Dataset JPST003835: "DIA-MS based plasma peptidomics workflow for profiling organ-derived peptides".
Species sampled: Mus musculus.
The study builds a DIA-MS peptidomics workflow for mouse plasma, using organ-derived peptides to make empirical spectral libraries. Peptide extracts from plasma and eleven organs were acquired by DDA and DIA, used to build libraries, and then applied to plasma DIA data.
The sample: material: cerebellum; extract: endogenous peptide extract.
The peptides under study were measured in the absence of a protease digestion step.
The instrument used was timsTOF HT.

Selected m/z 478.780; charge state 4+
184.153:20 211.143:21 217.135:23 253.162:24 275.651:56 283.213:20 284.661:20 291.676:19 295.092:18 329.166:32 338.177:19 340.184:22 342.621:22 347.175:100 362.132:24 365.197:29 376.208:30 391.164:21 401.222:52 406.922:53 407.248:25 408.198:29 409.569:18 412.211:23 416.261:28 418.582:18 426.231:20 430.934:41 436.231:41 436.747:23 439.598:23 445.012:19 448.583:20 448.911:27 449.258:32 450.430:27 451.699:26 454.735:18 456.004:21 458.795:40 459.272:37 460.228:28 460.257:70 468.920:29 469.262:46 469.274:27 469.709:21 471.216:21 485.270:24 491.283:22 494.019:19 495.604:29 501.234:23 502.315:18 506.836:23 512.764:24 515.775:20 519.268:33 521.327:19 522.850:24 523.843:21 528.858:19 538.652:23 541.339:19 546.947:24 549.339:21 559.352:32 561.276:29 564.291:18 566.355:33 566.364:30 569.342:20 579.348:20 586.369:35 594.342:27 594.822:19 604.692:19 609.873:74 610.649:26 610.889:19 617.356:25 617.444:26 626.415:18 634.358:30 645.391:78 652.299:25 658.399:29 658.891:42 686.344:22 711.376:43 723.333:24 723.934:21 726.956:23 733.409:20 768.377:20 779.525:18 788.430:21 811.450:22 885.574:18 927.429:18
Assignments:
347.18 → b_3
645.39 → y_12++
609.87 → y_11++
460.26 → b_4
406.92 → y_11+++
458.80 → y_8++
566.36 → y_10++
329.17 → b_3-H2O
617.44 → y_5
522.85 → y_9++
Best hit: SKMIYASSKDAIKKKLT, very strong
Explained intensity: 19%
Backbone bonds with an ion: 8 of 16
Protein: Cofilin-1 (Cfl1, P18760)
Residues: 113-129
Taxon: Mus musculus
Neutral mass: 1911.091 Da
Residues whose order the peaks leave open: S1-M3, D10-I12, K13-T17